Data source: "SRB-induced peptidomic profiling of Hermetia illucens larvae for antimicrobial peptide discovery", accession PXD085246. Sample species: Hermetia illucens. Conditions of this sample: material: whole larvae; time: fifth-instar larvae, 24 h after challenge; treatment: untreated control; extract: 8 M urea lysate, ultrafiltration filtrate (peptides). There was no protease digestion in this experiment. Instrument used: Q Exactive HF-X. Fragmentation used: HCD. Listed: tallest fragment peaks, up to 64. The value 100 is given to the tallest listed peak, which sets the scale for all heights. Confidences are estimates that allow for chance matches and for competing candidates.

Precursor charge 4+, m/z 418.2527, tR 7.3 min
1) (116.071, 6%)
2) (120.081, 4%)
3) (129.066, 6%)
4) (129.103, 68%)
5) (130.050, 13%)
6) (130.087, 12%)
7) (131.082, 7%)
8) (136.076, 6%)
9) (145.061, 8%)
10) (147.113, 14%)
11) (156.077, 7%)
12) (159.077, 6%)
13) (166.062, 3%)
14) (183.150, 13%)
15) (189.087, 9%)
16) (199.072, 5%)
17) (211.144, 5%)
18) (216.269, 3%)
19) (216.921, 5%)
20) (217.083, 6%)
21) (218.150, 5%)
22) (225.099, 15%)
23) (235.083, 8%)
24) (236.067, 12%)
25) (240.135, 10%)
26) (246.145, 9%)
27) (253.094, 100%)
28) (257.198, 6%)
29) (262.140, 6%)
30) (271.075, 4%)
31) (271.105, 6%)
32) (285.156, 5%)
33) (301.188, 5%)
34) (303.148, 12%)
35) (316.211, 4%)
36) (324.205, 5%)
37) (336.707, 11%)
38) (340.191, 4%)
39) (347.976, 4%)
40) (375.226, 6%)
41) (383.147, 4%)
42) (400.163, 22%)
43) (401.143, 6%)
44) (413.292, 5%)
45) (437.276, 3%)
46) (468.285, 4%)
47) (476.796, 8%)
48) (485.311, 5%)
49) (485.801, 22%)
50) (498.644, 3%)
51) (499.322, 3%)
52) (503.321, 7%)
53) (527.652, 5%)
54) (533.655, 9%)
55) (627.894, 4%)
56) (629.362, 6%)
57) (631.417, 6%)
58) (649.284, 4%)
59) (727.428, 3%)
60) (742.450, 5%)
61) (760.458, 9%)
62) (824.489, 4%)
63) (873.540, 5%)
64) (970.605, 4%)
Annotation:
* 147.11 = y1
* 262.14 = y2
* 375.23 = y3
* 503.32 = y4
* 631.42 = y5
* 316.21 = y5^2
* 211.14 = y5^3
* 760.46 = y6
* 873.54 = y7
* 437.28 = y7^2
* 970.61 = y8
* 485.80 = y8^2
* 324.21 = y8^3
* 627.89 = y11^2
* 533.66 = y14^3
* 159.08 = b2
* 129.10 = y1-H2O
* 130.09 = y1-NH3
* 485.31 = y4-H2O
* 742.45 = y6-H2O
* 476.80 = y8-H2O^2
* 131.08 = a2
* 468.29 = int PLEK
* 499.32 = int LEKK
Top hit: ASEKKGVPLEKKLDK - 0.99
Modifications: none | Elemental formula: C74H132N20O23 | Mass error: +2.6 ppm | Species: Hermetia illucens | Precursor neutral mass: 1668.982 Da